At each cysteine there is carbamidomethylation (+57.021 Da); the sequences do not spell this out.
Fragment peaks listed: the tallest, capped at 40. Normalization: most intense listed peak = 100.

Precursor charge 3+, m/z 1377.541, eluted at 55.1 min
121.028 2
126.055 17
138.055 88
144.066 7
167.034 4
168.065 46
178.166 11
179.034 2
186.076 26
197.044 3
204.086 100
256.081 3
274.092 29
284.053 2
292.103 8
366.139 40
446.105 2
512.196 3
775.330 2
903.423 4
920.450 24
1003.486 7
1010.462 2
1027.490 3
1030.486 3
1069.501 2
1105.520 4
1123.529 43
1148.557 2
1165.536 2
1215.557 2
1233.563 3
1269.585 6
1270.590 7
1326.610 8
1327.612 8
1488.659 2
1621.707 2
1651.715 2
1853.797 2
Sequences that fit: none found
Neutral mass: 4129.601 Da

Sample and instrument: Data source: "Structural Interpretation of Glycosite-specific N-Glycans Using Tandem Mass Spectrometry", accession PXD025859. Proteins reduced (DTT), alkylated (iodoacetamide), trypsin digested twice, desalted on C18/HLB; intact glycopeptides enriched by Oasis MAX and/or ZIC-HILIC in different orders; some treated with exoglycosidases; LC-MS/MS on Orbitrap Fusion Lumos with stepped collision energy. The sample: organism: Mus musculus; material: brain; treatment: untreated; extract: C18 desalting, MAX then HILIC glycopeptide enrichment. The enzyme used for digestion was trypsin. Run on Orbitrap Fusion Lumos, fragmented with HCD.